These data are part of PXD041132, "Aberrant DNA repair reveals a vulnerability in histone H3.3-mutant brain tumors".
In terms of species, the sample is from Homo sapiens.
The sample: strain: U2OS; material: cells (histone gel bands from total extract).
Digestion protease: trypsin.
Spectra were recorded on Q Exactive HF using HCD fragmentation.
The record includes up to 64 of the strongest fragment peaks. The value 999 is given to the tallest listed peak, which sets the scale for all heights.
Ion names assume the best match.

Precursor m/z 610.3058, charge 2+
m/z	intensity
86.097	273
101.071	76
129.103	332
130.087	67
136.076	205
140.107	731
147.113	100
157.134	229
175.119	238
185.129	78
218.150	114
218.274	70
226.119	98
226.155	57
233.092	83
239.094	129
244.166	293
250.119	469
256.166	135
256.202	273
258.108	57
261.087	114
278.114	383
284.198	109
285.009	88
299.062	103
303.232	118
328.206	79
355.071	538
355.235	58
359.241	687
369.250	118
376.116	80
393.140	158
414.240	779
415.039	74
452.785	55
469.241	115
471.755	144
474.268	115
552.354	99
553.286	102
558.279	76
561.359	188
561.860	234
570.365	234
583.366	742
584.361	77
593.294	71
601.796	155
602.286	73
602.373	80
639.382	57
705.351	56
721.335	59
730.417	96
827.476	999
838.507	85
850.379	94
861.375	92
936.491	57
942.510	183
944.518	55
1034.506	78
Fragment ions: y1 +R = 175.119, y2 +K[Propionyl] = 359.241, y3 +D = 474.268, y5 +QK = 730.417, y6 +P = 827.476, y6^2 = 414.240, y7 +D = 942.510, y7^2 = 471.755, y8^2 +Y = 553.286, b2 +NY = 278.114, b3 +D = 393.140, b7 = 861.375, b2-NH3 = 261.087, b3-NH3 = 376.116, a2 = 250.119, prec-NH3^2 = 601.796, int. PQ = 226.119, int. DPQK = 469.241, Imm-Q = 101.071, Imm-Y = 136.076
Interpretation: NYDPQKDK[Propionyl]R (confidence 90%)
Mods: propionylation on K8; Molecular formula: C52H82N16O18; Theoretical neutral mass: 1218.5993 Da; Explained intensity: 44%; Cleavages seen: 7 of 8; Organism: Homo sapiens; Precursor neutral mass: 1218.597 Da; Residues whose order the peaks leave open: Q5-K6